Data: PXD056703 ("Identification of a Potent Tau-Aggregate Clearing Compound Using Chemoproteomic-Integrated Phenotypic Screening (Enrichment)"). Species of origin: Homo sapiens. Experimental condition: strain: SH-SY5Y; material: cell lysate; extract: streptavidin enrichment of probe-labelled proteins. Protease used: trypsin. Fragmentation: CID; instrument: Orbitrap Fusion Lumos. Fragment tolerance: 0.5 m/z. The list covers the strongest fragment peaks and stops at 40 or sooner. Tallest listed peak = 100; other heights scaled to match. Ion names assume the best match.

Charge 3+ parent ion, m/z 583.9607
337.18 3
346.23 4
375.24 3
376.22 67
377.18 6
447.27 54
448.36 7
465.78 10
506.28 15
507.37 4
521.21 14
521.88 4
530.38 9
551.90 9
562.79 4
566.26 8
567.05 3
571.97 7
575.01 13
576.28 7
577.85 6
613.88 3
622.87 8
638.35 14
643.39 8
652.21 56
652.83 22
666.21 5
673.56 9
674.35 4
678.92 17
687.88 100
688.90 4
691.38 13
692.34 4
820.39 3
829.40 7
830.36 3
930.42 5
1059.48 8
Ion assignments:
687.88 b12^2
376.22 y1
652.21 b11^2
447.27 y2
678.92 b12-18^2
506.28 b5
638.35 a6
521.21 b9-18^2
691.38 y4
465.78 b8^2
530.38 b9^2
622.87 y8^2
1059.48 b9
643.39 b11-18^2
576.28 y3
448.36 y2 13C
829.40 b7
377.18 y1 13C
930.42 b8
666.21 b6
346.23 y4^2
692.34 y4 13C
507.37 b5 13C
820.39 y5
613.88 y8-18^2
830.36 b7 13C
Possible peptides: {"HLVGVC[Carbamidomethyl]YTEDEAK[TMT6plex]": "99%"}
Molecular formula: C73[13C]4H121N18[15N]O25S; Explained intensity: 82%; Bond coverage: 8 of 12; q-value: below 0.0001; Source protein: Cytochrome c1, heme protein, mitochondrial (CYC1, P08574); Residues: 134-146; Species: Homo sapiens; Neutral mass: 1748.860 Da; Order not fixed by the main ion series: H1-V5